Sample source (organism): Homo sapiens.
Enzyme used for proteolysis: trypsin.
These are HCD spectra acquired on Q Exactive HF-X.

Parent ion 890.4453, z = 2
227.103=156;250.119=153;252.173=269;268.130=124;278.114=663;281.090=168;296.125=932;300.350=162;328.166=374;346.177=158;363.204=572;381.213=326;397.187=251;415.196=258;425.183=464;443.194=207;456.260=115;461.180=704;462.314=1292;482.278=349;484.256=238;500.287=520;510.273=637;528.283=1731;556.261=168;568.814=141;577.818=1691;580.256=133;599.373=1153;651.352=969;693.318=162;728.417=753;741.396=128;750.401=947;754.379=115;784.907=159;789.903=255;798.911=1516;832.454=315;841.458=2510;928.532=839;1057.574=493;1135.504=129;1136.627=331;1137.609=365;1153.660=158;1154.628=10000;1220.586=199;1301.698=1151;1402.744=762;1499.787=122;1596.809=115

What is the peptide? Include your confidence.
LS[Phospho]PTFPESIEHPLAR[Label:13C(6)]
Probability correct: 99%

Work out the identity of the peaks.
227.103 -> PE internal, 281.090 -> b2, 328.166 -> PTF-H2O internal, 346.177 -> PTF internal, 381.213 -> b4-H3PO4, 456.260 -> y8-NH3 2+, 461.180 -> b4-H2O, 462.314 -> y4, 528.283 -> b5-H3PO4, 556.261 -> PESIE internal, 568.814 -> y10-H2O 2+, 577.818 -> y10 2+, 599.373 -> y5, 651.352 -> y11 2+, 693.318 -> PESIEH internal, 728.417 -> y6, 741.396 -> y13-H2O 2+, 750.401 -> y13 2+, 754.379 -> b7-H3PO4, 784.907 -> y14-H3PO4 2+, 841.458 -> p-H3PO4 2+, 928.532 -> y8, 1057.574 -> y9, 1136.627 -> y10-H2O, 1137.609 -> y10-NH3, 1154.628 -> y10, 1220.586 -> b11-H3PO4, 1301.698 -> y11, 1402.744 -> y12, 1499.787 -> y13

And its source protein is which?
RNA-binding E3 ubiquitin-protein ligase MEX3C (MEX3C, Q5U5Q3), residues 544 to 558.

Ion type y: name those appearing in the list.
y4, y5, y6, y8, y9, y10, y11, y12 and y13.

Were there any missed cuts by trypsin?
Count: 0.